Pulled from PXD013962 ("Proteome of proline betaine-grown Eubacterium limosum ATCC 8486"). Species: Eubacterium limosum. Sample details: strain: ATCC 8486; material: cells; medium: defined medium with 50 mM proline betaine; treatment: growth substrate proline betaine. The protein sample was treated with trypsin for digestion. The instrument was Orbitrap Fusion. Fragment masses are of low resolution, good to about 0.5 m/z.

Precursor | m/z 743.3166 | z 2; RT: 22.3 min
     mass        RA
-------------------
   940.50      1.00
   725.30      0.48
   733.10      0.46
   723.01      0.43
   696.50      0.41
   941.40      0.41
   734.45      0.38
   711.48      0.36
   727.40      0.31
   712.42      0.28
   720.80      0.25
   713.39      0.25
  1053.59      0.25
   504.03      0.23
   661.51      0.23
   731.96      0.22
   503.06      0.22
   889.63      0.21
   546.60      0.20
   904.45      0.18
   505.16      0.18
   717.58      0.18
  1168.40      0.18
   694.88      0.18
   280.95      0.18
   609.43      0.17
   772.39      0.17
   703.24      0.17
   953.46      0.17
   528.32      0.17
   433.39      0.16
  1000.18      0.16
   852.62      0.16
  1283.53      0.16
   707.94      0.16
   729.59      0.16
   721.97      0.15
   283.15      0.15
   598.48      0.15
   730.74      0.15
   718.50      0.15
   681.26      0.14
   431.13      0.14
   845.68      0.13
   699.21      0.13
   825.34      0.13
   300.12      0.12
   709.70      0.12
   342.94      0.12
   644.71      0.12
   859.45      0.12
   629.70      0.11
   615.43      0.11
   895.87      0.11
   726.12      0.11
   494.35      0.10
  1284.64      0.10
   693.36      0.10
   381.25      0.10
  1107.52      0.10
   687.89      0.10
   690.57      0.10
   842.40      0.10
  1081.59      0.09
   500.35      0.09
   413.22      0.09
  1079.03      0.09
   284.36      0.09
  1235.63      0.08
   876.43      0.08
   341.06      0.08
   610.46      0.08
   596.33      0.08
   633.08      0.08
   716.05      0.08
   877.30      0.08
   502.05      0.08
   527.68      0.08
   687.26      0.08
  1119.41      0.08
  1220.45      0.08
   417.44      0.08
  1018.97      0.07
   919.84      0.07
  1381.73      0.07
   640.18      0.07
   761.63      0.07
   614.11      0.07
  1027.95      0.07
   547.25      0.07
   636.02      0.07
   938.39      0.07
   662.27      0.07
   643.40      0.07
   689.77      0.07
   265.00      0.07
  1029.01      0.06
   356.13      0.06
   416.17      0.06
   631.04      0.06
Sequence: TTDDIDESDLM(+15.99)SK
Match confidence: very high, 99%
Could also be: n/a
Formula: C58H96N14O29S; Precursor mass error: -0.1 ppm; Matched intensity: 29%; Bond coverage: 8 of 12; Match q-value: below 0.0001; Order not shown by the fragments: M11-K13
Annotated peaks:
300.12  b3-H2O+
381.25  y3+
433.39  b4+
494.35  y4+
528.32  b5-H2O+
546.60  b5+
609.43  y5+
610.46  y5+ iso1
643.40  b6-H2O+
661.51  b6+
696.50  y6+
734.45  precursor-H2O++
772.39  b7-H2O+
825.34  y7+
859.45  b8-H2O+
940.50  y8+
941.40  y8+ iso1
1053.59  y9+
1283.53  y11+
1284.64  y11+ iso1